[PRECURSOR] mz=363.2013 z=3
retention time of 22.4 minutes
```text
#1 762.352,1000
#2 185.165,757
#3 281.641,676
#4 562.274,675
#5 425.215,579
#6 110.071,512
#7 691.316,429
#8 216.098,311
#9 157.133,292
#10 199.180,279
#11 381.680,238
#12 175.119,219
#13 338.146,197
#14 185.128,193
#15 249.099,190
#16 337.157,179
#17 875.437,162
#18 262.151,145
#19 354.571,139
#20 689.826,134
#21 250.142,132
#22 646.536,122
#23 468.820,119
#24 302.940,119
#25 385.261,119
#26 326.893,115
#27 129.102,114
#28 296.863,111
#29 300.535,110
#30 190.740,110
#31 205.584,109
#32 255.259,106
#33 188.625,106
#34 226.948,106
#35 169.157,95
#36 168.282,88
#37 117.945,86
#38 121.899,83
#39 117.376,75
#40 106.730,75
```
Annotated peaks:
y1: 175.119
y2: 262.151
y3: 425.215
y4: 562.274
y4++: 281.641
y5: 691.316
y6: 762.352
y6++: 381.680
y7: 875.437
y5-H2O++: 337.157
a2: 185.165
int IA-CO: 157.133
int IA: 185.128
int AEH: 338.146
immonium H: 110.071
Proposed peptide: VIIAEHYSR
Match confidence: 99%
Close rivals: none found
Mods: none
Calculated monoisotopic mass: 1086.5822 Da
Mass error: -0.1 ppm
Source protein: Branched-chain-amino-acid aminotransferase (Fjoh_4770, A5FAK5)
Position in protein: 179-187
Taxon: Flavobacterium johnsoniae
Neutral mass: 1086.582 Da

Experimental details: The sample was taken from Flavobacterium johnsoniae UW101. Sample conditions: strain: UW101; extract: SDS-PAGE gel bands, trypsin digest. The peptides result from digestion with trypsin. The measurements were made on Orbitrap Fusion Lumos.